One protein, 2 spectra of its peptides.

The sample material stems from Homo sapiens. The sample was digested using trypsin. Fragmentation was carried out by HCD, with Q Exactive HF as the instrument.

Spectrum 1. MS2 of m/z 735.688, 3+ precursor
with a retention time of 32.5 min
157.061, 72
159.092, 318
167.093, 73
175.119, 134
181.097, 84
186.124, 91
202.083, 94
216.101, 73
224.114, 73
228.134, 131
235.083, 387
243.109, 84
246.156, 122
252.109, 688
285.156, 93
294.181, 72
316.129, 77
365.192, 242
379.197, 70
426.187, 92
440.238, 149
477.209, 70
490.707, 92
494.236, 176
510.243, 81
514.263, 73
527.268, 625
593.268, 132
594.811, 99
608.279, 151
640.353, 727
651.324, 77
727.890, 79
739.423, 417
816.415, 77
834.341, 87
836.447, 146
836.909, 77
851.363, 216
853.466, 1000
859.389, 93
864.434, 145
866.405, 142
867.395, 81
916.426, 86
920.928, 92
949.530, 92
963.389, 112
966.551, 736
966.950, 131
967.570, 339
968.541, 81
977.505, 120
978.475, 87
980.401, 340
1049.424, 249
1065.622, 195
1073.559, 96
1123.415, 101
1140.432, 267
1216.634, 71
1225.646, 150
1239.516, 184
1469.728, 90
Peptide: NHIENQDEC[Carbamidomethyl]VLNVISH[Carbamidomethyl]AR (high)
Peak identities:
157.061, 72 (none)
159.092, 318 (none)
167.093, 73 (none)
175.119, 134 (y1)
181.097, 84 (none)
186.124, 91 (none)
202.083, 94 (none)
216.101, 73 (none)
224.114, 73 (a2)
228.134, 131 (int. LN)
235.083, 387 (b2-NH3)
243.109, 84 (int. NQ)
246.156, 122 (y2)
252.109, 688 (b2)
285.156, 93 (none)
294.181, 72 (none)
316.129, 77 (none)
365.192, 242 (b3)
379.197, 70 (none)
426.187, 92 (b7++)
440.238, 149 (y3)
477.209, 70 (b4-NH3)
490.707, 92 (b8++)
494.236, 176 (b4)
510.243, 81 (y4-NH3)
514.263, 73 (none)
527.268, 625 (y4)
593.268, 132 (none)
594.811, 99 (none)
608.279, 151 (b5)
640.353, 727 (y5)
651.324, 77 (none)
727.890, 79 (none)
739.423, 417 (y6)
816.415, 77 (none)
834.341, 87 (b7-NH3)
836.447, 146 (y7-NH3)
836.909, 77 (none)
851.363, 216 (b7)
853.466, 1000 (y7)
859.389, 93 (none)
864.434, 145 (none)
866.405, 142 (none)
867.395, 81 (none)
916.426, 86 (none)
920.928, 92 (y15++)
949.530, 92 (y8-NH3)
963.389, 112 (b8-NH3)
966.551, 736 (y8)
966.950, 131 (none)
967.570, 339 (none)
968.541, 81 (none)
977.505, 120 (none)
978.475, 87 (none)
980.401, 340 (b8)
1049.424, 249 (none)
1065.622, 195 (y9)
1073.559, 96 (none)
1123.415, 101 (b9-NH3)
1140.432, 267 (b9)
1216.634, 71 (none)
1225.646, 150 (y10)
1239.516, 184 (b10)
1469.728, 90 (y12)

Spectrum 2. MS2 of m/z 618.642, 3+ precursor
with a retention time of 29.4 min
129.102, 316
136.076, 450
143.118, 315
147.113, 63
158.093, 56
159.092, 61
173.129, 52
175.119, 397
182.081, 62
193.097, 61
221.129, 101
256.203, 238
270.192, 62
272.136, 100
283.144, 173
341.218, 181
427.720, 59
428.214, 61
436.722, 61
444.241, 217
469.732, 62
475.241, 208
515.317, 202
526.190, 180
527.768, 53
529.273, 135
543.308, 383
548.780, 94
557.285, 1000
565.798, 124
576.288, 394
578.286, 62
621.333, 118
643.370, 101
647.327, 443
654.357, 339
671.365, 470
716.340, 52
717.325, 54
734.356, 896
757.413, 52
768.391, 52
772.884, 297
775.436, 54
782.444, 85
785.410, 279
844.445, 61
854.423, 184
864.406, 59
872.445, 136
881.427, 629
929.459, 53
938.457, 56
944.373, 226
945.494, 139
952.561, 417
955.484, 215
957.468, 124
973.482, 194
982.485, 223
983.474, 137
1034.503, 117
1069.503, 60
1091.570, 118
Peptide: RIC[Propionamide]VQNSTFSATWNR (high)
Peak identities:
129.102, 316 (none)
136.076, 450 (none)
143.118, 315 (none)
147.113, 63 (none)
158.093, 56 (y1-NH3)
159.092, 61 (imm(W))
173.129, 52 (none)
175.119, 397 (y1)
182.081, 62 (none)
193.097, 61 (none)
221.129, 101 (none)
256.203, 238 (none)
270.192, 62 (b2)
272.136, 100 (y2-NH3)
283.144, 173 (none)
341.218, 181 (none)
427.720, 59 (b7-H2O++)
428.214, 61 (b7-NH3++)
436.722, 61 (b7++)
444.241, 217 (b3)
469.732, 62 (none)
475.241, 208 (y3)
515.317, 202 (none)
526.190, 180 (none)
527.768, 53 (none)
529.273, 135 (none)
543.308, 383 (b4)
548.780, 94 (none)
557.285, 1000 (none)
565.798, 124 (none)
576.288, 394 (y4)
578.286, 62 (none)
621.333, 118 (none)
643.370, 101 (a5)
647.327, 443 (y5)
654.357, 339 (none)
671.365, 470 (b5)
716.340, 52 (y6-H2O)
717.325, 54 (y6-NH3)
734.356, 896 (y6)
757.413, 52 (a6)
768.391, 52 (b6-NH3)
772.884, 297 (none)
775.436, 54 (none)
782.444, 85 (none)
785.410, 279 (b6)
844.445, 61 (a7)
854.423, 184 (b7-H2O)
864.406, 59 (y7-NH3)
872.445, 136 (b7)
881.427, 629 (y7)
929.459, 53 (none)
938.457, 56 (none)
944.373, 226 (none)
945.494, 139 (a8)
952.561, 417 (none)
955.484, 215 (b8-H2O)
957.468, 124 (none)
973.482, 194 (b8)
982.485, 223 (y8)
983.474, 137 (none)
1034.503, 117 (none)
1069.503, 60 (y9)
1091.570, 118 (none)

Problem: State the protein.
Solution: Large ribosomal subunit protein mL37 (MRPL37, Q9BZE1).

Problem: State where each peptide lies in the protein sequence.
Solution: NHIENQDECVLNVISHAR (145-162), RICVQNSTFSATWNR (201-215).

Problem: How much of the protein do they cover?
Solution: 33 out of 423 residues (8%).